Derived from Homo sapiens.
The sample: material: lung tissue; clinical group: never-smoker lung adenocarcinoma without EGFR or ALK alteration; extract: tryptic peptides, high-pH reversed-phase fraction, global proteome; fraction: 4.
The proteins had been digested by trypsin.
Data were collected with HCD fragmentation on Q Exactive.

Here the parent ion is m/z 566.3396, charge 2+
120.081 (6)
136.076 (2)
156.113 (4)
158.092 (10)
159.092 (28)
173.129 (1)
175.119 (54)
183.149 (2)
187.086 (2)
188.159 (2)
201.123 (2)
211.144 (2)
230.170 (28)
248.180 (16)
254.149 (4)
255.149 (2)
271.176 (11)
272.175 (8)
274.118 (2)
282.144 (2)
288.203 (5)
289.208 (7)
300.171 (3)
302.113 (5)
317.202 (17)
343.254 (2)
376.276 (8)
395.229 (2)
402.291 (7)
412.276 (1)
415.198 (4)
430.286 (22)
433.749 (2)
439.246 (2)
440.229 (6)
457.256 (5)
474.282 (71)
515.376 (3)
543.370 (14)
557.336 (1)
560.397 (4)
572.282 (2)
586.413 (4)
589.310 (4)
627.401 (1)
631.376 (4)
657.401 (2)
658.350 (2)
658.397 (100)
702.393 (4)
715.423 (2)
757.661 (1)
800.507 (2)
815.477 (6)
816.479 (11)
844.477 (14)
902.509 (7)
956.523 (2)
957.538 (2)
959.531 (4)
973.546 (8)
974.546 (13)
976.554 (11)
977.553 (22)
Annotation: y1 175.119; y2 288.203; y3 474.282; y4 589.310; y5 702.393; y6 815.477; b1 317.202; b2 430.286; b3 543.370; b4 658.397; b5 844.477; y1-NH3 158.092; y2-NH3 271.176; y3-NH3 457.256; y4-NH3 572.282; b2-H2O 412.276; a1 289.208; a2 402.291; a3 515.376; a5 816.479; precursor-H2O^2 557.336; internal-WL-CO 272.175; internal-DW-CO 274.118; internal-WL 300.171; internal-DW 302.113; internal-LDW 415.198; W immonium 159.092; tag ion 230.170
Proposed peptide: (+229.16)-SLLDWLR, confident, 99%
Calculated mass: 1130.6651 Da | Precursor mass error: -0.4 ppm | Intensity explained: 74% | Backbone bonds with an ion: 6 of 6 | Protein: Chromodomain-helicase-DNA-binding protein 6 (CHD6, Q8TD26) | Residues: 2357-2363 | Taxon: Homo sapiens | Observed mass: 1130.665 Da | Stretches of unproven order: none